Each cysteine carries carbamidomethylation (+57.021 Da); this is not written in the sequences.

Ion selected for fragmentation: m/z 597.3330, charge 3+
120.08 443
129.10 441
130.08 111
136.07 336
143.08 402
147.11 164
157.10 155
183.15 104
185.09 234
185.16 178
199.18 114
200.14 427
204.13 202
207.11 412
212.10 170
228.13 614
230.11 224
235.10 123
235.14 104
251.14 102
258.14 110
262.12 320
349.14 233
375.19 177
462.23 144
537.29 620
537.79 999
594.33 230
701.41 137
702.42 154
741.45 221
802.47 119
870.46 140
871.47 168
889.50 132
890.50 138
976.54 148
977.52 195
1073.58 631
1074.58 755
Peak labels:
- y12 iso1, 1074.58
- y12, 1073.58
- y12 2+, 537.29
- int(AVG), 228.13
- immonium F, 120.08
- y1-H2O, 129.10
- b2, 143.08
- int(SFN), 349.14
- b3, 230.11
- y2, 204.13
- int(FNI), 375.19
- b3-H2O, 212.10
- y1, 147.11
- y11, 976.54
- int(SFNI), 462.23
- y10 iso1, 890.50
- y10, 889.50
- y9, 802.47
- y1-NH3, 130.08
Peptide: AASFNIIPSSTGAAKAVGK [0.90]
Mods: none; Molecular formula: C79H132N22O25; Theoretical neutral mass: 1788.9734 Da; Precursor mass error: +2.1 ppm; Explained intensity: 54%; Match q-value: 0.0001; Order taken from the database: F4-I7, T11-V17

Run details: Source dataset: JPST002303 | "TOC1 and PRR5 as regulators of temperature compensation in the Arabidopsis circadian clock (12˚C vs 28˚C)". Source organism: Arabidopsis thaliana. Enzymatic digestion was performed using trypsin. The peptide ions were fragmented by HCD; the mass spectrometer was Orbitrap Exploris 480.